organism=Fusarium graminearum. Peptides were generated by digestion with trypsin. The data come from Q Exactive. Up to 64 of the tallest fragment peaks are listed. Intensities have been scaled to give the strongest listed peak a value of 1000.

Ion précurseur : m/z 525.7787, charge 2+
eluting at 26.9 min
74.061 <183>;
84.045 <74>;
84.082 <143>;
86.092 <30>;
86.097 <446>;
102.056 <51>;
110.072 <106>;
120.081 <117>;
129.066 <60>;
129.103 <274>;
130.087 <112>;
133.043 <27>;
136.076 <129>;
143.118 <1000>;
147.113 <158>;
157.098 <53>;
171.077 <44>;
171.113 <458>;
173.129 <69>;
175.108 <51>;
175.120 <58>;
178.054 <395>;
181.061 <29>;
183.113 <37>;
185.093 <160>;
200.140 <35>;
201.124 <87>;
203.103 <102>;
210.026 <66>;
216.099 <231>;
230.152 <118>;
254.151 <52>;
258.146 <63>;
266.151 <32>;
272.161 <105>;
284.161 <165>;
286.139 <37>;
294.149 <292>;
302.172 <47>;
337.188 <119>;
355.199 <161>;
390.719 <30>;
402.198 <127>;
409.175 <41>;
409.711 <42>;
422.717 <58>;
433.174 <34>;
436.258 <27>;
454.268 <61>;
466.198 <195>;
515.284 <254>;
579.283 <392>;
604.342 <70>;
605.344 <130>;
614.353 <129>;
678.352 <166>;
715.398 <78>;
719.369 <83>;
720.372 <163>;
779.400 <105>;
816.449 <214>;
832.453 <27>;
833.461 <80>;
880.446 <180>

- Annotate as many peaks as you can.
  * 147.113 = y1
* 294.149 = y2
* 409.175 = y3
* 466.198 = y4
* 579.283 = y5
* 678.352 = y6
* 779.400 = y7
* 880.446 = y8
* 171.113 = b2
* 272.161 = b3
* 129.103 = y1-H2O
* 130.087 = y1-NH3
* 230.152 = y2-CH4SO
* 402.198 = y4-CH4SO
* 515.284 = y5-CH4SO
* 614.353 = y6-CH4SO
* 715.398 = y7-CH4SO
* 816.449 = y8-CH4SO
* 254.151 = b3-H2O
* 355.199 = b4-H2O
* 454.268 = b5-H2O
* 143.118 = a2
* 173.129 = int VT-CO
* 175.108 = int TT-CO
* 183.113 = int VT-H2O
* 185.093 = int TT-H2O
* 201.124 = int VT
* 203.103 = int TT
* 284.161 = int VTT-H2O
* 286.139 = int LGD
* 302.172 = int VTT
* 433.174 = int LGDM[Oxidation]
* 74.061 = Imm-T
* 84.082 = Imm-K-NH3
* 86.097 = Imm-L/I

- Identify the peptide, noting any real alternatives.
  AVTTVLGDM[Oxidation]K
Certainty: firm, 99%